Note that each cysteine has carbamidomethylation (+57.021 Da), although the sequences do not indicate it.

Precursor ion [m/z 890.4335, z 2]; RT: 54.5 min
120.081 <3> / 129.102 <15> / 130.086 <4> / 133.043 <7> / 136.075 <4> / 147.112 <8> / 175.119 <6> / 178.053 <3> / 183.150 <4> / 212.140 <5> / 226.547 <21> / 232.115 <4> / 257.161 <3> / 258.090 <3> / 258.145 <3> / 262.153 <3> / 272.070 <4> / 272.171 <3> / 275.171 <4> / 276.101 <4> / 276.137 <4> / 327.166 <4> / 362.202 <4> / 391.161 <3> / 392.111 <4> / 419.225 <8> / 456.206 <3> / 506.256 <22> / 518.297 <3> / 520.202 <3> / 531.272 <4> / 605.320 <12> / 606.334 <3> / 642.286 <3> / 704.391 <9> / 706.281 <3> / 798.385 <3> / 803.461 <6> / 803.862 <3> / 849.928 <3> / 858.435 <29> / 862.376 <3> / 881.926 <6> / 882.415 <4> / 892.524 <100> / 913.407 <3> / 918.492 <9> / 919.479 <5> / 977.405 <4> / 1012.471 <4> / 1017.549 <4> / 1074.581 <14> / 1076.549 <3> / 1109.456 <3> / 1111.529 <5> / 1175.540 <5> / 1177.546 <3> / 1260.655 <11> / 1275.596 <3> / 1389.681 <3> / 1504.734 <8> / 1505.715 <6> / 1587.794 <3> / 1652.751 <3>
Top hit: KM[+15.9949]DEWGVDVVVSGSQK
Match confidence: secure
Molecular formula: C76H122N20O27S | Explained intensity: 52% | Protein: Serine-pyruvate aminotransferase/archaeal aspartate aminotransferase (Ferpe_0342, H9UAE0) | Position in protein: 176-191 | Residues the ladder does not order: K1-M2
Annotation: {"y1-H2O+": 129.102, "y1-NH3+": 130.086, "y1+": 147.112, "b2-CH4SO+": 212.140, "y2-H2O+": 257.161, "y2-NH3+": 258.145, "y2+": 275.171, "b2+": 276.137, "b3-CH4SO+": 327.166, "y3+": 362.202, "b3+": 391.161, "int(M[+15.9949]DE)": 392.111, "y4+": 419.225, "b4-CH4SO+": 456.206, "y5+": 506.256, "b4+": 520.202, "y6+": 605.320, "b5-CH4SO+": 642.286, "y7+": 704.391, "b5+": 706.281, "y8+": 803.461, "precursor-CH4SO++": 858.435, "b7+": 862.376, "precursor-NH3++": 881.926, "b8-CH4SO+": 913.407, "y9+": 918.492, "b8+": 977.405, "b9-CH4SO+": 1012.471, "y10+": 1017.549, "y11+": 1074.581, "b10+": 1175.540, "y12+": 1260.655, "y13+": 1389.681, "y14+": 1504.734, "b14+": 1505.715}

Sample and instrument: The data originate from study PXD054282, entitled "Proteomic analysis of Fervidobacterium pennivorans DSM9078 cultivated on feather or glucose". The biological material was derived from Fervidobacterium pennivorans DSM 9078. Sample details: strain: DSM 9078; genome: CP003260. The proteins underwent trypsin digestion. Note that the instrument was Orbitrap Exploris 480.